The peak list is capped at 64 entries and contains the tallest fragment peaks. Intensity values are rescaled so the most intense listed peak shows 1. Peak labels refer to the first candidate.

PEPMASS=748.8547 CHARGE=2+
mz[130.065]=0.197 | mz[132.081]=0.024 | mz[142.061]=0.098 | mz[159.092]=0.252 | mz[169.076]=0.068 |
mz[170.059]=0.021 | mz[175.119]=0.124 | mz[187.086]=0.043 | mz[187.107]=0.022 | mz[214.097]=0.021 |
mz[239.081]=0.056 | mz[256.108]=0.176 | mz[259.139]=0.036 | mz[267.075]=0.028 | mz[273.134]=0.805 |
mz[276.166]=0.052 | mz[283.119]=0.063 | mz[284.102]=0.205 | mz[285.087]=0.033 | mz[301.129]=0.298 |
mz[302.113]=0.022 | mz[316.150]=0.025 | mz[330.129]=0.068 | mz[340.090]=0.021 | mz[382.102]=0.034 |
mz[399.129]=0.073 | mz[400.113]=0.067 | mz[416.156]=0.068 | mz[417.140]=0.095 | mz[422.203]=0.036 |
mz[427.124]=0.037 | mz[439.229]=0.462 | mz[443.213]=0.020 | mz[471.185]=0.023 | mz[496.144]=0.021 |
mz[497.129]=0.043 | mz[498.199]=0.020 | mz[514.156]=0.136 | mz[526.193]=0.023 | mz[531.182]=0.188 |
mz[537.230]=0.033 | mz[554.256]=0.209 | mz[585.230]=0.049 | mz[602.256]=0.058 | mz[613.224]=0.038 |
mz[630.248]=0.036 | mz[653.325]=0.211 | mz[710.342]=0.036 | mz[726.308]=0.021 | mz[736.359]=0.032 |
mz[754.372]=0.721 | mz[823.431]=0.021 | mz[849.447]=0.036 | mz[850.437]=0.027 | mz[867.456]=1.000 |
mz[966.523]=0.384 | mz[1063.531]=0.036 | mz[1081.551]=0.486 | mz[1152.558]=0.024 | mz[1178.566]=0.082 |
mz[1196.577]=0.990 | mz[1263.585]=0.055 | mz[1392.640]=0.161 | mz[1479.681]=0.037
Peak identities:
159.092	imm. W
175.119	y1
259.139	y2-17
273.134	a2
276.166	y2
283.119	b2-18
284.102	b2-17
301.129	b2
302.113	internal WD
316.150	internal TVD
330.129	internal DDV
399.129	b3-17
416.156	b3
417.140	internal WDD
422.203	y3-17
439.229	y3
443.213	internal DDVL
514.156	b4-17
531.182	b4
537.230	y4-17
554.256	y4
602.256	a5
613.224	b5-17
630.248	b5
653.325	y5
726.308	b6-17
736.359	y6-18
754.372	y6
849.447	y7-18
850.437	y7-17
867.456	y7
966.523	y8
1063.531	y9-18
1081.551	y9
1178.566	y10-18
1196.577	y10
Best candidate: NWDDVLTVDYTR, probability 0.99
Modified residues: none | Chemical formula: C66H97N17O23 | Error: +0.4 ppm | Explained intensity: 84% | Bond coverage: 10 of 11 | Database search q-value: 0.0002 | Observed mass: 1495.695 Da

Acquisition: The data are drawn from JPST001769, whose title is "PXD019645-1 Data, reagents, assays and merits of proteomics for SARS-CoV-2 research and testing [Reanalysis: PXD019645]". Proteins were digested with trypsin. Data acquired on Orbitrap Fusion Lumos.